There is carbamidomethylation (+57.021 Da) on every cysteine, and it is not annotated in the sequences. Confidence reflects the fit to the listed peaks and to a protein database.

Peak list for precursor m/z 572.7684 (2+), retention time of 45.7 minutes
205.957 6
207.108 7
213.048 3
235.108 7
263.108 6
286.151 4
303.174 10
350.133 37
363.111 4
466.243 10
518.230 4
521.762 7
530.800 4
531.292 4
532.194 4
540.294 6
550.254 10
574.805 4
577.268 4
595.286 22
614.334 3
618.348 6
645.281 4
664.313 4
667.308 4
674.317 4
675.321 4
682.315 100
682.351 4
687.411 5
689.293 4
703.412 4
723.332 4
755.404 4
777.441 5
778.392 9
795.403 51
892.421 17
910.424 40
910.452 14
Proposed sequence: SFDLSEYQR - 0.99
Chemical formula: C50H73N13O18; Calculated monoisotopic mass: 1143.5197 Da; Share of listed intensity explained: 70%; Cleavages seen: 6 of 8; Protein match: Hypothetical lipoprotein (Fjoh_4673, A5FAT9); Order taken from the database: S1-F2, Q8-R9
Interpreted peaks:
682.315 y5
795.403 y6
910.424 y7
350.133 b3
595.286 y4
892.421 y7-18
466.243 y3
550.254 b5
303.174 y2
235.108 b2
664.313 y5-18
577.268 y4-18
286.151 y2-17

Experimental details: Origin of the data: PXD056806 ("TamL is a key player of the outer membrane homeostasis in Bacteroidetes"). The specimen is from Flavobacterium johnsoniae. Experimental condition: medium: CYE medium. Proteolytic enzyme: trypsin. The measurements were made on timsTOF Pro.